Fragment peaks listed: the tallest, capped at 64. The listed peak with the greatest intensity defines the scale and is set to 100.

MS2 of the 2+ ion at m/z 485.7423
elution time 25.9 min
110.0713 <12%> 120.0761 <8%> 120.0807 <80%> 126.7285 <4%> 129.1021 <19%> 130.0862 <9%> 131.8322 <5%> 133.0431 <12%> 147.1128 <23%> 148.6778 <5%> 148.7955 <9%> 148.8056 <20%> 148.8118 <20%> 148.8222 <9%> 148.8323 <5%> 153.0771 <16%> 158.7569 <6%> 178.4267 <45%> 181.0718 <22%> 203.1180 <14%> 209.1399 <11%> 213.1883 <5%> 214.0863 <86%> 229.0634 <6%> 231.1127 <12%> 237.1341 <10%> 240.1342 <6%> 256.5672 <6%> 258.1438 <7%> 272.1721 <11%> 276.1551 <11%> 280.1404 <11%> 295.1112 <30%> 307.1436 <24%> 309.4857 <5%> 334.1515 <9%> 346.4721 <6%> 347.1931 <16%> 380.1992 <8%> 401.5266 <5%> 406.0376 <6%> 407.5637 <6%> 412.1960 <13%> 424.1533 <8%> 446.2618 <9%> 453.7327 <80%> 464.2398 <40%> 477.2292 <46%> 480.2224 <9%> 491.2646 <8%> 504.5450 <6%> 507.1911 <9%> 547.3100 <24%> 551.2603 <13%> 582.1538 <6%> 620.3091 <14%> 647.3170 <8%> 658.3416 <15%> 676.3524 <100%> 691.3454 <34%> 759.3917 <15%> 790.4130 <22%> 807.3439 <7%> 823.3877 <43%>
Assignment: (+43.01)-HVAEAIC(+57.02)K [90%]
PTMs: carbamylation on the N-terminus and carbamidomethylation on C7
Molecular formula: C40H67N13O13S
Theoretical neutral mass: 969.4702 Da
Precursor mass error: -0.2 ppm
Backbone bonds with an ion: 7 of 7
Species: Homo sapiens
Order not shown by the fragments: none
Peak identities:
ion	m/z
H immonium	110.0713
y1-H2O	129.1021
y1-NH3	130.0862
C(cam) immonium	133.0431
y1	147.1128
a1	153.0771
b1	181.0718
b2	280.1404
y2	307.1436
precursor-NH3++	477.2292
b4	480.2224
y4	491.2646
b5	551.2603
y5	620.3091
y6	691.3454
y7	790.4130

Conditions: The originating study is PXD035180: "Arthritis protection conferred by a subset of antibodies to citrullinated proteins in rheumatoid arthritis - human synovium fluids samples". Origin (species): Homo sapiens. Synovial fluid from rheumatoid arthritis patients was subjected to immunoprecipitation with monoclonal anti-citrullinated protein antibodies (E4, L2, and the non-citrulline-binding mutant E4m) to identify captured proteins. Recorded for this sample: material: synovial fluid, immunoprecipitated; clinical group: rheumatoid arthritis. Enzyme used for proteolysis: trypsin. The instrument was Orbitrap Fusion Lumos, and the fragmentation method was HCD.